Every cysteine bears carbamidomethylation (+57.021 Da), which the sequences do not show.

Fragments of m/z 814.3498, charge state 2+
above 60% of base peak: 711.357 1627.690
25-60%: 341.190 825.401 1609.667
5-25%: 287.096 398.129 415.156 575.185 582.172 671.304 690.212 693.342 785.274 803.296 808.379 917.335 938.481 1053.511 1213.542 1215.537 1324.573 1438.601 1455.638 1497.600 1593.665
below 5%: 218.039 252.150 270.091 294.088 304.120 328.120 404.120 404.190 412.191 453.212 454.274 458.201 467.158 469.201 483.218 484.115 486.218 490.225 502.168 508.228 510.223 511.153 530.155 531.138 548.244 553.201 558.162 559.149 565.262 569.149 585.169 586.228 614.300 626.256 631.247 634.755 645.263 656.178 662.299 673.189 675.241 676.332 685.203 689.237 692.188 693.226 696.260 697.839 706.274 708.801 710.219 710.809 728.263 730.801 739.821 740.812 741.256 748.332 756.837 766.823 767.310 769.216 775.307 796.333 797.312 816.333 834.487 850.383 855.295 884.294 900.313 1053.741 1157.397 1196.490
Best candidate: DGNQCDLNPCIHGK
P(correct): 99%
Modified residues: only the fixed ones
Chemical formula: C64H102N22O24S2
Precursor mass error: -1.7 ppm
Explained intensity: 65%
Protein match: Vitamin K-dependent protein C (LOC113114990, A0A6P6QXG0)
Protein positions: 86-99
Neutral mass: 1626.685 Da
Identified fragments: 287.096: b(3), 341.190: y(3), 398.129: b(4)-NH3, 404.120: int QCD, 415.156: b(4), 454.274: y(4), 508.228: int PCIH, 558.162: b(5)-NH3, 575.185: b(5), 614.300: y(5), 662.299: y(11)-H2O²⁺, 671.304: y(11)²⁺, 673.189: b(6)-NH3, 690.212: b(6), 711.357: y(6), 756.837: y(13)²⁺, 803.296: b(7), 808.379: y(7)-NH3, 825.401: y(7), 900.313: b(8)-NH3, 917.335: b(8), 938.481: y(8), 1053.511: y(9), 1157.397: b(10)-NH3, 1213.542: y(10), 1324.573: y(11)-NH3, 1438.601: y(12)-NH3, 1455.638: y(12), 1627.690: p

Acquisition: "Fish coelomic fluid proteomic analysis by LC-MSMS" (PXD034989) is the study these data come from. Enzyme used for proteolysis: trypsin. Acquisition was done on timsTOF Pro.